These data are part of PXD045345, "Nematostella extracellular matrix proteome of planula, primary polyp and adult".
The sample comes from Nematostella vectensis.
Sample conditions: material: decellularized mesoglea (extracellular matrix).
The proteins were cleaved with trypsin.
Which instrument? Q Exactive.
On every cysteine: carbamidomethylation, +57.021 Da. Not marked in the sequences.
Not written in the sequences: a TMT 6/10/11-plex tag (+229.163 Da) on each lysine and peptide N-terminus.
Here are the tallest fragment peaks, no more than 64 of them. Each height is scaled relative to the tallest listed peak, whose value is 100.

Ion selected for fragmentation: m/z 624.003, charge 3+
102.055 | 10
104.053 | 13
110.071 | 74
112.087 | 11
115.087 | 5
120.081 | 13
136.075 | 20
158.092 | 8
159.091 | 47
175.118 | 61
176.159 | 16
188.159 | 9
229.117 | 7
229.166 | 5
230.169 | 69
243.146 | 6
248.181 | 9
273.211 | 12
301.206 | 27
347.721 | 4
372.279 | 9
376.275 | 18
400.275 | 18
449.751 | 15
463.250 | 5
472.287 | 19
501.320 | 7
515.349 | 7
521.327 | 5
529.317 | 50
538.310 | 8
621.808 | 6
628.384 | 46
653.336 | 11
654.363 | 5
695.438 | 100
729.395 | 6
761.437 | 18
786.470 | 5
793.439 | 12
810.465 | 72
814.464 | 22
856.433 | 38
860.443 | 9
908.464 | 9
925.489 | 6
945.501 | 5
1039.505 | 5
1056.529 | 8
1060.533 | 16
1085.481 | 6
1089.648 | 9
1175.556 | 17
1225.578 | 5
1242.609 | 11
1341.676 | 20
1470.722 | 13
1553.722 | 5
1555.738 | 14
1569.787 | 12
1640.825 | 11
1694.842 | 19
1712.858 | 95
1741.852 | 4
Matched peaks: 175.118: y1 +R; 695.438: y3 +YK; 810.465: y4 +D; 925.489: y5 +D; 463.250: y5++; 1056.529: y6 +M; 1242.609: y7 +W; 621.808: y7++; 1341.676: y8 +V; 1470.722: y9 +E; 1569.787: y10 +V; 301.206: b1 +A; 400.275: b2 +V; 529.317: b3 +E; 628.384: b4 +V; 814.464: b5 +W; 945.501: b6 +M; 1060.533: b7 +D; 1175.556: b8 +D; 158.092: y1-NH3; 515.349: y2-NH3; 793.439: y4-NH3; 908.464: y5-NH3; 1039.505: y6-NH3; 1225.578: y7-NH3; 273.211: a1; 372.279: a2; 501.320: a3; 786.470: a5; 229.117: int(VE); 521.327: int(YK); 102.055: immonium E; 104.053: immonium M; 112.087: immonium R-NH3; 136.075: immonium Y; 159.091: immonium W; 230.169: intact tag
Call: AVEVWMDDYKR [very strong]
PTMs: only the fixed ones
Theoretical neutral mass: 1868.9860 Da
Explained intensity: 63%
Bond coverage: 9 of 10
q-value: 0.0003
Source protein: Polypeptide N-acetylgalactosaminyltransferase (NEMVEDRAFT_v1g210694, A7SDQ3)
Protein positions: 388-398
Taxon: Nematostella vectensis
Observed mass: 1868.987 Da